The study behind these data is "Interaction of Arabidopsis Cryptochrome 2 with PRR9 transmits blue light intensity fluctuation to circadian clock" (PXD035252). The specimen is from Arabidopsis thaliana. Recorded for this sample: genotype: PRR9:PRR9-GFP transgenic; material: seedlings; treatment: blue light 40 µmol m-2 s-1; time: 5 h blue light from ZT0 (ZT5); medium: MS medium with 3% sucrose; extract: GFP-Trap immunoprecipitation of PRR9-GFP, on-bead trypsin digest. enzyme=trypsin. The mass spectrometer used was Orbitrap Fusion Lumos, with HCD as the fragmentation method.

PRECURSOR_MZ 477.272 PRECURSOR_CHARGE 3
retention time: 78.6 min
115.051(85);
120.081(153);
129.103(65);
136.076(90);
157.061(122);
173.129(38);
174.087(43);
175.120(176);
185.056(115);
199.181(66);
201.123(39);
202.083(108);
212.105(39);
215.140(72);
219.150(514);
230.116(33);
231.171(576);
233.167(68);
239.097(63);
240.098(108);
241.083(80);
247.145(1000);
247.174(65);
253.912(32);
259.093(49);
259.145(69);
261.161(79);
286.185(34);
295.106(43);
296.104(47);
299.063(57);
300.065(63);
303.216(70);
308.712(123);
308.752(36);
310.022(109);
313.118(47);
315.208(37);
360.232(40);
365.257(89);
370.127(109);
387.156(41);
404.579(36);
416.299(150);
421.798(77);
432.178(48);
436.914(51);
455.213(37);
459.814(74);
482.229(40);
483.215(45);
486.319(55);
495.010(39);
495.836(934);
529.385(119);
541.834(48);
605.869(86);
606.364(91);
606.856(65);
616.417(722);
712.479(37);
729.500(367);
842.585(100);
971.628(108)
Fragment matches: {"175.120": "y1 +R", "303.216": "y2 +K", "416.299": "y3 +L", "529.385": "y4 +L", "616.417": "y5 +S", "308.712": "y5++", "729.500": "y6 +I", "365.257": "y6++", "842.585": "y7 +I", "421.798": "y7++", "971.628": "y8 +E", "486.319": "y8++", "202.083": "b2 +SN", "286.185": "y2-NH3", "712.479": "y6-NH3", "541.834": "y9-H2O++", "605.869": "y10-H2O++", "185.056": "b2-NH3", "313.118": "b3-NH3", "174.087": "a2", "387.156": "int. QEE"}
Likeliest peptide: SNQEEIISLLKR
Reliability: 0.99
Also possible: n/a
Modifications: none
Bond coverage: 9 of 11
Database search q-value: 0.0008
Measured neutral mass: 1428.794 Da